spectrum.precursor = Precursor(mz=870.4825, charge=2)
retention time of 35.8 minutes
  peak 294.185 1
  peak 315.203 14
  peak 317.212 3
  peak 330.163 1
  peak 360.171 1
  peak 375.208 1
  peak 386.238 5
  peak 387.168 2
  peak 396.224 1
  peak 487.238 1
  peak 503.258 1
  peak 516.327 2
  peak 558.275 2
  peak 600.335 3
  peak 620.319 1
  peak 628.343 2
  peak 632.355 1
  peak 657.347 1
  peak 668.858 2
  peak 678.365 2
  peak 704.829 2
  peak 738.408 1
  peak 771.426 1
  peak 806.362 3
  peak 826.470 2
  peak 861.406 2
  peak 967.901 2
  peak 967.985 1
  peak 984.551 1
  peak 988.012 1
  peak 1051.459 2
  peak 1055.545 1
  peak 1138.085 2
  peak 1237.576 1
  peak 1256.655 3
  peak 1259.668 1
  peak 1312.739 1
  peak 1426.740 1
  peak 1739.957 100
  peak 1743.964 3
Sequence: TVEVEVVRLDDVAPAK, fairly confident
PTMs: none | Observed mass: 1738.950 Da
Peaks accounted for:
mz,ion
315.203,y3
330.163,b3
386.238,y4
558.275,b5
600.335,y6
657.347,b6
668.858,b12-H2O++
738.408,b7-H2O
984.551,y9
1739.957,prec

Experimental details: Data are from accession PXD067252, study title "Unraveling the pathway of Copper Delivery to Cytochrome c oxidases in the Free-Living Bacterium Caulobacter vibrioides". In terms of species, the sample is from Caulobacter vibrioides NA1000. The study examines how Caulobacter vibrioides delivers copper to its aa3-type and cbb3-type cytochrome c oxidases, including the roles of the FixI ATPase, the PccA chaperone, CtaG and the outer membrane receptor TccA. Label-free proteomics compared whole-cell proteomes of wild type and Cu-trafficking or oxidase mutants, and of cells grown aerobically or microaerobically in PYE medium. The sample: strain: NA1000; material: whole cells. Proteins were proteolysed with trypsin. The experiment used timsTOF Pro as its mass spectrometer.